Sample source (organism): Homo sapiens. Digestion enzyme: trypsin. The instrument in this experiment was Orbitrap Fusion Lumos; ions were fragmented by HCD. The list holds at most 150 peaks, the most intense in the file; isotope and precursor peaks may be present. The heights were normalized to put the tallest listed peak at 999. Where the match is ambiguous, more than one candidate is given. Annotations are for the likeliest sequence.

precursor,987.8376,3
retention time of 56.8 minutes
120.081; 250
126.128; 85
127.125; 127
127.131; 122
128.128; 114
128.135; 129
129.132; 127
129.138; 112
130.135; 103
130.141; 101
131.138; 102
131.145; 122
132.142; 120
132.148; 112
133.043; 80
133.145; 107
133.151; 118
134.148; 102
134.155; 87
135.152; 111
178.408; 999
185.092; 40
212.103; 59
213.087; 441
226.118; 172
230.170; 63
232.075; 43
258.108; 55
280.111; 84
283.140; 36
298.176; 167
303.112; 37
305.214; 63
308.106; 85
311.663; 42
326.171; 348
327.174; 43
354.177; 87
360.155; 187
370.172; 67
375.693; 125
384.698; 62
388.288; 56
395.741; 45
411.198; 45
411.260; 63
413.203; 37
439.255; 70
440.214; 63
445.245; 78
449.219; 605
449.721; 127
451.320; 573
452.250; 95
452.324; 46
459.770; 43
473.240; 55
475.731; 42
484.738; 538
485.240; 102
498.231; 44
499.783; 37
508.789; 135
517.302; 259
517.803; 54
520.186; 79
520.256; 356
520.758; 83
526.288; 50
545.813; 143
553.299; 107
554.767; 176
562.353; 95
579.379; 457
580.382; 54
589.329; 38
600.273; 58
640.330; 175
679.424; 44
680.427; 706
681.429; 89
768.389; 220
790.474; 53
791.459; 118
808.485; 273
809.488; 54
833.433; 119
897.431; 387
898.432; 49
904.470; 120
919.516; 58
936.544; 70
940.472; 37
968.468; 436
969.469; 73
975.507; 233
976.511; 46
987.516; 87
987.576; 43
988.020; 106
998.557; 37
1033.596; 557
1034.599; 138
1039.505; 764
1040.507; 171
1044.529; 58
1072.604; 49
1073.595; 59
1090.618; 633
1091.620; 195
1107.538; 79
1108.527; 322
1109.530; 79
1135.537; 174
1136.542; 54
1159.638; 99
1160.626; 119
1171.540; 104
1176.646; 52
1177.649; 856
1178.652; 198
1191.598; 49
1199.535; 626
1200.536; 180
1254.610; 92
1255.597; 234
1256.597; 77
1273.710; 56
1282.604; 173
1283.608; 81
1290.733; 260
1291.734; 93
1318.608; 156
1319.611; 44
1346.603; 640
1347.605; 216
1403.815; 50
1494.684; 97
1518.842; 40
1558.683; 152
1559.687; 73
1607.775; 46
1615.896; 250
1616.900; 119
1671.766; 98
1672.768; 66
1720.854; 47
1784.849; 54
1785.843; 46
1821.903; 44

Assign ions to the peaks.
immonium F (120.08) | reporter (126.13) | reporter (127.13) | reporter (127.13) | reporter (128.13) | reporter (128.14) | reporter (129.13) | reporter (129.14) | reporter (130.14) | reporter (130.14) | reporter (131.14) | reporter (131.15) | reporter (132.14) | reporter (132.15) | immonium C(cam) (133.04) | reporter (133.15) | reporter (133.15) | reporter (134.15) | reporter (134.16) | reporter (135.15) | int PD-CO (185.09) | int PD (213.09) | int PQ (226.12) | int AC[Carbamidomethyl] (232.08) | int QE (258.11) | int C[Carbamidomethyl]F-CO (280.11) | int GPQ (283.14) | int AAC[Carbamidomethyl] (303.11) | whole tag (305.21) | int C[Carbamidomethyl]F (308.11) | int PDI (326.17) | int PDI M+1 (327.17) | int PQQ (354.18) | int FPD (360.16) | int SGPQ (370.17) | y(4)-H2O^2+ (395.74) | int GPQQ (411.20) | int PDII (439.26) | y(1) (451.32) | b(1) (452.25) | y(1) M+1 (452.32) | y(5)-H2O^2+ (459.77) | int FPDI (473.24) | y(6)-NH3^2+ (508.79) | y(6)^2+ (517.30) | y(6)^2+ M+1 (517.80) | int C[Carbamidomethyl]FPD (520.19) | int PDIIS (526.29) | y(7)^2+ (545.81) | b(2) (553.30) | y(2)-NH3 (562.35) | y(2) (579.38) | y(2) M+1 (580.38) | y(8)^2+ (589.33) | b(3) (640.33) | y(3) (680.43) | y(3) M+1 (681.43) | b(4) (768.39) | y(4)-H2O (790.47) | y(4)-NH3 (791.46) | y(4) (808.49) | y(4) M+1 (809.49) | b(5)-CH4SO (833.43) | b(5) (897.43) | b(5) M+1 (898.43) | b(6)-CH4SO (904.47) | y(5)-NH3 (919.52) | y(5) (936.54) | a(6) (940.47) | b(6) (968.47) | b(6) M+1 (969.47) | b(7)-CH4SO (975.51) | b(7)-CH4SO M+1 (976.51) | y(6) (1033.60) | y(6) M+1 (1034.60) | b(7) (1039.51) | b(7) M+1 (1040.51) | y(7)-H2O (1072.60) | y(7)-NH3 (1073.60) | y(7) (1090.62) | y(7) M+1 (1091.62) | b(8)-CH4SO (1135.54) | b(8)-CH4SO M+1 (1136.54) | y(8)-H2O (1159.64) | y(8)-NH3 (1160.63) | a(8) (1171.54) | y(8) (1177.65) | y(8) M+1 (1178.65) | b(8) (1199.54) | b(8) M+1 (1200.54) | y(9)-NH3 (1273.71) | b(9)-CH4SO (1282.60) | b(9)-CH4SO M+1 (1283.61) | y(9) (1290.73) | y(9) M+1 (1291.73) | a(9) (1318.61) | a(9) M+1 (1319.61) | b(9) (1346.60) | b(9) M+1 (1347.61) | y(10) (1403.82) | b(11)-CH4SO (1494.68) | y(11) (1518.84) | b(11) (1558.68) | b(11) M+1 (1559.69) | b(12)-CH4SO (1607.78) | y(12) (1615.90) | y(12) M+1 (1616.90) | b(12) (1671.77) | b(12) M+1 (1672.77) | b(13)-CH4SO (1720.85) | b(13) (1784.85) | b(13) M+1 (1785.84)

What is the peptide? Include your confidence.
[TMTpro]-M[Oxidation]TSQEAAC[Carbamidomethyl]FPDIISGPQQTQK[TMTpro]
Probability correct: 99%

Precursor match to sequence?
The computed m/z is 987.8362; the error is therefore +1.4 ppm.

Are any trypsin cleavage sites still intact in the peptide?
The peptide contains none.